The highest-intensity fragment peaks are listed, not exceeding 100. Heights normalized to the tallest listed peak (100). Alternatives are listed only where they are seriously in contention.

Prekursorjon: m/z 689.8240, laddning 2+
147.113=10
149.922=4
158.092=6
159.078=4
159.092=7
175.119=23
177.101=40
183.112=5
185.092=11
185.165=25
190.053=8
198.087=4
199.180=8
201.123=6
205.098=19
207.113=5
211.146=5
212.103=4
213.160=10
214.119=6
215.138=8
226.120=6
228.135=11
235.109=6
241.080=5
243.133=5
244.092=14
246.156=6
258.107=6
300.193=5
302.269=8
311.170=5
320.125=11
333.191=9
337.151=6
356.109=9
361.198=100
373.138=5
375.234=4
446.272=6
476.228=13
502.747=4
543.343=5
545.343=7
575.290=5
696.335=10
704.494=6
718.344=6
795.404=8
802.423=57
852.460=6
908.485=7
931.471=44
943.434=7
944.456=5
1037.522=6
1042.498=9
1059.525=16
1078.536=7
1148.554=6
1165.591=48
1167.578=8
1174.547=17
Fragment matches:
| m/z | ion |
|---|---|
| 175.119 | y1 +R |
| 361.198 | y2 +W |
| 476.228 | y3 +D |
| 575.290 | y4 +V |
| 802.423 | y6 +LN |
| 931.471 | y7 +E |
| 1059.525 | y8 +Q |
| 1174.547 | y9 +D |
| 205.098 | b2 +GF |
| 320.125 | b3 +D |
| 158.092 | y1-NH3 |
| 1042.498 | y8-NH3 |
| 177.101 | a2 |
| 214.119 | internal-NV |
| 215.138 | internal-EL-CO |
| 228.135 | internal-LN |
| 243.133 | internal-EL |
| 244.092 | internal-DQ |
| 258.107 | internal-QE |
| 373.138 | internal-DQE |
| 159.092 | W immonium |
Potential peptides:
- GFDQELNVDWR (high, 99%)
Modified residues: none; Molecular formula: C61H87N17O20; Precursor error: +1.5 ppm; Matched intensity: 56%; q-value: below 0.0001; Protein match: Cap-specific mRNA (nucleoside-2'-O-)-methyltransferase 1 (CMTR1, Q8N1G2); Protein's organism: Homo sapiens; Measured neutral mass: 1377.633 Da

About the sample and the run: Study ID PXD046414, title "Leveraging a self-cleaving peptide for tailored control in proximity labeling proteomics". Sampled organism(s): Homo sapiens. Conditions of this sample: material: cells; extract: streptavidin pull-down of biotinylated proteins. The peptides come from proteins digested with trypsin. What were the spectra measured on? Q Exactive HF. The peak lists were processed by MaxQuant, which moves fragments of known charge to their 1+ m/z.